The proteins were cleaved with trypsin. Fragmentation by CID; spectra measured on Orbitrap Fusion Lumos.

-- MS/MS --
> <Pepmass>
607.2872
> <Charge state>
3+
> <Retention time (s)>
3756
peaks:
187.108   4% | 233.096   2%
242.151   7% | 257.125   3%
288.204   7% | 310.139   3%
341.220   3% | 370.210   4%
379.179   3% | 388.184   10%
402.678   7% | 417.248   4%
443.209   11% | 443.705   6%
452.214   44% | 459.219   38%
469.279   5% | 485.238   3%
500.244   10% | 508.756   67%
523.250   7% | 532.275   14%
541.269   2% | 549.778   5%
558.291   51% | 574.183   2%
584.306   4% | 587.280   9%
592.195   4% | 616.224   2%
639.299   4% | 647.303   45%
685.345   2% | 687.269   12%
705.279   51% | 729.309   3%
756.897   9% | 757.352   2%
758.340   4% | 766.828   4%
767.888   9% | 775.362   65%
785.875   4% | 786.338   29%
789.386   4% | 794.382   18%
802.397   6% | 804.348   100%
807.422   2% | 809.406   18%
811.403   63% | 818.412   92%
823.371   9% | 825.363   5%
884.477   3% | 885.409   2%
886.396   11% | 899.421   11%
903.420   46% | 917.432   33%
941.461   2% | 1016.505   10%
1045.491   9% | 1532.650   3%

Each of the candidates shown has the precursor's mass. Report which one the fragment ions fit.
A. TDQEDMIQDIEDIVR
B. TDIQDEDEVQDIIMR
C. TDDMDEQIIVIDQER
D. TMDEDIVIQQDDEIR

Answer: D (TMDEDIVIQQDDEIR). Ion types: b and y; matched: 1 for A, 1 for B, 1 for C and 19 for D.

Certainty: 99%
What each peak is:
b2+	233.096
IQ internal	242.151
QQ internal	257.125
y2+	288.204
VIQ internal	341.220
IQQ internal	370.210
y6-H2O++	379.179
y6++	388.184
y3+	417.248
y7-H2O++	443.209
y7-NH3++	443.705
y7++	452.214
VIQQ internal	469.279
IQQD internal	485.238
y8-NH3++	500.244
y8++	508.756
y4+	532.275
y9-NH3++	549.778
y9++	558.291
b5-H2O+	574.183
b5+	592.195
y5+	647.303
b6-H2O+	687.269
b6+	705.279
y6-H2O+	757.352
y6-NH3+	758.340
y6+	775.362
y13-NH3++	785.875
b7-H2O+	786.338
y13++	794.382
b7+	804.348
y7-H2O+	885.409
y7-NH3+	886.396
b8-H2O+	899.421
y7+	903.420
b8+	917.432
y8+	1016.505
b9+	1045.491
b13+	1532.650